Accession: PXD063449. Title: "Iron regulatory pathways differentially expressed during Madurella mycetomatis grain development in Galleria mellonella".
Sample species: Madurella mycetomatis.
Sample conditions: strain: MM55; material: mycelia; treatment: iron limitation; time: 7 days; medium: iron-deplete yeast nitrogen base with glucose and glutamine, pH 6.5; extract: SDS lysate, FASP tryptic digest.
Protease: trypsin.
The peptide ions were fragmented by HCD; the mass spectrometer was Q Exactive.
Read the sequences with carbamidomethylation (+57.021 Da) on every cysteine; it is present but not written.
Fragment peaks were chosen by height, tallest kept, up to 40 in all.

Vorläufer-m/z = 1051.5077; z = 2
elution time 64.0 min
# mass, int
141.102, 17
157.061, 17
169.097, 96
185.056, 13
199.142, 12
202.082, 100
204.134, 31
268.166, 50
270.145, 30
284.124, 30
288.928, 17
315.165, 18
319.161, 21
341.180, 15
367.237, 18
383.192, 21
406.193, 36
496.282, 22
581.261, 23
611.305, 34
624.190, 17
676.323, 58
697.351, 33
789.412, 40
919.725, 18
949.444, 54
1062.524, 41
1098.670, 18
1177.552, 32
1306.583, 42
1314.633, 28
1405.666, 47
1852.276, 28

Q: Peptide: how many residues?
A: Length: 20 residues.

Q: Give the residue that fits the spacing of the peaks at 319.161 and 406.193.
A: The match is serine (S): gap 87.032, residue mass 87.032.

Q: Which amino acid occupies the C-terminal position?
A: That is lysine (K).

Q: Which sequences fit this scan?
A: SNLDPAVVEDICLGNVSDGK, probability 0.99

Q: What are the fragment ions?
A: internal-PA-CO at 141.102; internal-PA at 169.097; b2-NH3 at 185.056; internal-VV at 199.142; b2 at 202.082; y2 at 204.134; internal-PAV at 268.166; internal-DPA at 284.124; b3 at 315.165; y3 at 319.161; internal-PAVV at 367.237; internal-DPAV at 383.192; y4 at 406.193; b6-NH3 at 581.261; internal-PAVVED at 611.305; y7 at 676.323; b7 at 697.351; y8 at 789.412; y9 at 949.444; y10 at 1062.524; y11 at 1177.552; y12 at 1306.583; y13 at 1405.666